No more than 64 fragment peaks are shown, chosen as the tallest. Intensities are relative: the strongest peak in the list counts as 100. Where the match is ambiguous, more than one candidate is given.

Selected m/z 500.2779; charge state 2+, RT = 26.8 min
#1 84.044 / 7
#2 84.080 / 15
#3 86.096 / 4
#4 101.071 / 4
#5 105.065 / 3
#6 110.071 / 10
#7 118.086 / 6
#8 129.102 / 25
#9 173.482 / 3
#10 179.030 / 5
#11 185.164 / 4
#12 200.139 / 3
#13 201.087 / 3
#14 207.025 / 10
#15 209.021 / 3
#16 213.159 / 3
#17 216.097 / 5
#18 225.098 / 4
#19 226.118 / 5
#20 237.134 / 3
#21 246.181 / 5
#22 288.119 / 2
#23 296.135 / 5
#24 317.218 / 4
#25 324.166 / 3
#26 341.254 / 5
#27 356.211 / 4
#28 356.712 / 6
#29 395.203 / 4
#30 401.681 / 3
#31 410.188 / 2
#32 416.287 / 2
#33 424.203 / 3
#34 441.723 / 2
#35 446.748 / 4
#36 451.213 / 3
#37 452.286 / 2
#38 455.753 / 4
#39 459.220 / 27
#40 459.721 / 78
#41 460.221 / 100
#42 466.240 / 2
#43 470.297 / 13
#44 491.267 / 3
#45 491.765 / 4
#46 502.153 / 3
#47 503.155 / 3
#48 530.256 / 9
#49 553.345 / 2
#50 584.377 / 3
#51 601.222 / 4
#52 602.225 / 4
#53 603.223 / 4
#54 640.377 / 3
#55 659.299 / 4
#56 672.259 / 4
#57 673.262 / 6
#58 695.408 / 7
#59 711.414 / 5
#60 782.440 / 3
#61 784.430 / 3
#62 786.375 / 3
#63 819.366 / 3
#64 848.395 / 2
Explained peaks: 530.256 = y5, 659.299 = y6, 341.254 = b3, 470.297 = b4, 695.408 = b6, 782.440 = b7, 455.753 = b8²⁺, 201.087 = y2-NH3, 288.119 = y3-NH3, 452.286 = b4-H2O, 446.748 = b8-H2O²⁺, 491.267 = prec-H2O²⁺, 491.765 = prec-NH3²⁺, 84.044 = imm. E-H2O, 84.080 = imm. K-NH3, 86.096 = imm. L/I, 101.071 = imm. Q
Top hit: KLVEPQSQA
Chance of being right: 0.90
Modified residues: none
Explained intensity: 19%
Species: Homo sapiens

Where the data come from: The sample derives from Homo sapiens. Sample conditions: run type: fraction series; strain: SK-N-MC expressing HLA-A*02:01; material: cells; health: Ewing sarcoma; treatment: interferon gamma; dose: 100 IU/mL; time: 24 h; extract: HLA class I peptides (bb7.2 immunoprecipitation); fraction: 9. These peptides were analyzed without prior protease digestion. Measured on Orbitrap Fusion (HCD).